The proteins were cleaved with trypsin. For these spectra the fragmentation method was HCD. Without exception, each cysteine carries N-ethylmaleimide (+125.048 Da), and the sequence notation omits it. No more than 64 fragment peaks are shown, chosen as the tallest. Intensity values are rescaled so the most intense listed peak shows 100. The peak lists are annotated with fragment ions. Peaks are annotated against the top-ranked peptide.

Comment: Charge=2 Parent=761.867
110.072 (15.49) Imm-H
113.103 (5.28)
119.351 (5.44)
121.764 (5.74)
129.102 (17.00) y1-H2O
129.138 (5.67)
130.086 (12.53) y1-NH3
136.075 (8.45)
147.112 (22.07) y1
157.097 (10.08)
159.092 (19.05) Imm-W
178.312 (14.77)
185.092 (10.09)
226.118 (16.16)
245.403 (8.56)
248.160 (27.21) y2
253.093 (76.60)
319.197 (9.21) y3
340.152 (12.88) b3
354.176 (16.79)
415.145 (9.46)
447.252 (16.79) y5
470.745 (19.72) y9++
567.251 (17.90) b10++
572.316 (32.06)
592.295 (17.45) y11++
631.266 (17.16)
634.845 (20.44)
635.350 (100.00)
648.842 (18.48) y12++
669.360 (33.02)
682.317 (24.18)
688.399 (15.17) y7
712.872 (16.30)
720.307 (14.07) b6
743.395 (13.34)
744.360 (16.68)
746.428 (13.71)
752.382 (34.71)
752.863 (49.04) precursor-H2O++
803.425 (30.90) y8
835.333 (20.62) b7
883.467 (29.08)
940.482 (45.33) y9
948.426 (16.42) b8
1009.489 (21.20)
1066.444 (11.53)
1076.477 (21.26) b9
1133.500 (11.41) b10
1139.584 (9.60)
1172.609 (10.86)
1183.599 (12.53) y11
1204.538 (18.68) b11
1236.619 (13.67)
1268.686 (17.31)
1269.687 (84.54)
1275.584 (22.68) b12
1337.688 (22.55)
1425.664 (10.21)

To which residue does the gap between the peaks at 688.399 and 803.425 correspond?
Difference 115.026, in line with aspartate (D) (residue mass 115.027).

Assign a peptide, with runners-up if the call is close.
* [Gln->pyro-Glu]-QDIGWHDLQGAATK | 0.99

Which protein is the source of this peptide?
RHTO0S14e01134g1_1 (RHTO0S_14e01134g, A0A061BJR1, Rhodotorula toruloides), residues 224 to 237 (other genes whose proteins hold it: 2).

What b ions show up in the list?
b3, b6, b7, b8, b9, b10, b11 and b12.